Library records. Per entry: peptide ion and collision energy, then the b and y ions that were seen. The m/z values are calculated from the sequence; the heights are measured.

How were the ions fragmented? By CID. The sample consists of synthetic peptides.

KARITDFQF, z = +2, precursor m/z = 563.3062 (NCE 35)
166.086	1	y1
235.166	2	b4^2
294.145	4	y2
343.203	2	b6^2
356.240	3	b3
416.737	12	b7^2
441.213	9	y3
463.740	14	y7^2
469.325	4	b4
480.767	100	b8^2
499.259	1	y8^2
570.372	2	b5
685.399	38	b6
770.372	2	y6
832.468	20	b7
926.473	2	y7
960.526	7	b8
997.510	6	y8

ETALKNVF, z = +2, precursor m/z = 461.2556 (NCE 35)
166.086	100	y1
231.098	5	b2
265.155	5	y2
346.211	5	y6^2
378.716	7	b7^2
379.198	7	y3
396.734	25	y7^2
415.219	4	b4
507.293	44	y4
620.377	9	y5
691.414	16	y6
756.425	35	b7

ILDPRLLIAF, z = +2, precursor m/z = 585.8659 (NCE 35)
166.086	4	y1
227.175	21	b2
237.123	37	y2
298.182	1	b5^2
342.202	27	b3
350.207	9	y3
411.266	10	b7^2
415.268	2	y7^2
439.255	3	b4
463.292	3	y4
467.808	17	b8^2
472.782	18	y8^2
503.326	85	b9^2
529.324	5	y9^2
576.376	14	y5
595.356	4	b5
708.440	9	b6
821.524	43	b7
829.529	88	y7
934.608	100	b8
944.556	98	y8
1005.646	50	b9
1057.641	4	y9

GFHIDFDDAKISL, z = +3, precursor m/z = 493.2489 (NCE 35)
171.582	8	b3^2
219.134	10	y2
228.124	4	b4^2
230.660	6	y4^2
266.179	2	y5^2
323.692	18	y6^2
332.218	6	y3
342.156	4	b3
359.171	14	b6^2
381.206	16	y7^2
416.685	67	b7^2
454.740	29	y8^2
455.240	69	b4
460.313	45	y4
474.198	67	b8^2
509.717	14	b9^2
531.350	41	y5
568.795	4	y10^2
570.267	14	b5
573.764	4	b10^2
630.306	29	b11^2
637.325	4	y11^2
646.377	67	y6
673.822	100	b12^2
717.336	16	b6
761.404	10	y7
832.362	14	b7
947.389	2	b8
1018.427	2	b9

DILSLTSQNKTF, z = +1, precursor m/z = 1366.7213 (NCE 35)
509.272	3	y4
542.318	5	b5
637.330	4	y5
643.366	9	b6
724.362	15	y6
730.398	3	b7
825.410	16	y7
858.457	5	b8
938.494	10	y8
972.500	11	b9
1025.526	17	y9
1100.595	8	b10
1138.610	16	y10
1201.642	100	b11
1251.694	24	y11

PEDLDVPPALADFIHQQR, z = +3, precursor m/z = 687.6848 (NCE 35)
227.103	8	b2
284.651	4	y4^2
303.178	3	y2
341.193	3	y5^2
342.130	20	b3
414.727	7	y6^2
431.236	10	y3
455.214	13	b4
472.241	7	y7^2
507.759	5	y8^2
564.301	6	y9^2
568.295	24	y4
570.241	28	b5
599.820	8	y10^2
648.346	16	y11^2
669.309	80	b6
681.379	4	y5
696.873	69	y12^2
746.407	53	y13^2
766.362	6	b7
803.920	63	y14^2
815.909	11	b15^2
828.448	16	y6
860.462	38	y15^2
863.415	4	b8
879.938	6	b16^2
917.976	100	y16^2
934.452	10	b9
943.474	12	y7
982.497	23	y17^2
1014.512	10	y8
1047.536	3	b10
1118.573	2	b11
1127.596	3	y9
1198.633	2	y10
1233.600	4	b12
1295.686	3	y11
1392.738	4	y12

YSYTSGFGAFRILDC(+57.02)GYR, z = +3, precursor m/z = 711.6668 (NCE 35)
251.103	6	b2
414.166	1	b3
515.214	4	b4
526.769	2	y8^2
555.234	12	y4
600.303	4	y9^2
602.246	2	b5
619.285	2	b11^2
635.822	2	y10^2
659.267	2	b6
664.332	14	y11^2
670.261	5	y5
675.828	2	b12^2
737.867	10	y12^2
766.377	36	y13^2
783.345	3	y6
789.883	3	b14^2
806.336	1	b7
809.893	56	y14^2
860.417	65	y15^2
896.429	2	y7
934.394	4	b9
941.949	100	y16^2
985.465	23	y17^2

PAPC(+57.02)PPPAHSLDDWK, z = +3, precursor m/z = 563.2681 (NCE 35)
333.192	35	y2
631.812	32	y11^2
678.306	61	b13^2
760.354	100	y13^2
763.362	3	y6

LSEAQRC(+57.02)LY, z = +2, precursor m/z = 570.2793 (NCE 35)
182.081	11	y1
201.123	5	b2
295.165	11	y2
401.203	5	b4
423.200	19	b7^2
455.196	8	y3
470.221	38	y7^2
479.742	100	b8^2
513.737	5	y8^2
529.262	41	b5
611.297	14	y4
685.363	11	b6
739.356	14	y5
810.393	24	y6
845.393	19	b7
939.435	14	y7
958.477	19	b8
1026.467	3	y8